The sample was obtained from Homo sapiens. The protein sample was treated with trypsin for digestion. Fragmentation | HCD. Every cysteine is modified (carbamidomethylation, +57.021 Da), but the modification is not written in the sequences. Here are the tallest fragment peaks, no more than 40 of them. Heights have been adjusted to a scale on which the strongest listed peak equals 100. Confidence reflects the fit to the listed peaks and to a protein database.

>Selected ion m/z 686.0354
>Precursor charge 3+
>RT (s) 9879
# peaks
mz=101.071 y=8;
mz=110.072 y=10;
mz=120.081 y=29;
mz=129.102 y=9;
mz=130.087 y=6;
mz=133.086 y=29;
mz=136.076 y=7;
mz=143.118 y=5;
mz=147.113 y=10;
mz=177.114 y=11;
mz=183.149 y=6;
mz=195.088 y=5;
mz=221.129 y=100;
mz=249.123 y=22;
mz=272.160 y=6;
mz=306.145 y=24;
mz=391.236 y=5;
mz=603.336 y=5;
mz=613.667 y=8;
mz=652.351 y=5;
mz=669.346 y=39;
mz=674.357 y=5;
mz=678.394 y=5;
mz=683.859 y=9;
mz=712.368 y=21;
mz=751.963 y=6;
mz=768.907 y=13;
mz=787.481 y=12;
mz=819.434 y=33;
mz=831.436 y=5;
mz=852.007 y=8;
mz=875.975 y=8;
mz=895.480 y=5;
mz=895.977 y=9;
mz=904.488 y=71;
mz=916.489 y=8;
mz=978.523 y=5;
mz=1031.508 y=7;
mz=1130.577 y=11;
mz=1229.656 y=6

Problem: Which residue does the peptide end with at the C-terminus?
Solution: K = lysine.

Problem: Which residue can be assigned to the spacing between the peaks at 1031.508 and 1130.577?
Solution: A gap of 99.069 fits valine (V), residue mass 99.068.

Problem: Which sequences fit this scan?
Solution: TFGLTLGHVVDEIQRNEK
Chance of being right: 0.99

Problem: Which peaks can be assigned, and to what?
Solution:
a2 221.129
y16^2 904.488
y14^2 819.434
imm F 120.081
b3 306.145
b2 249.123
y12^2 712.368
y13^2 768.907
y9 1130.577
imm H 110.072
y1 147.113
y1-H2O 129.102
y11^2 683.859
y16-NH3^2 895.977
y7 916.489
imm Q 101.071
y15^2 875.975
y8 1031.508
y1-NH3 130.087
y10 1229.656
internal-GLT 272.160
y5 674.357
y16-H2O^2 895.480
internal-GH 195.088
y17^3 652.351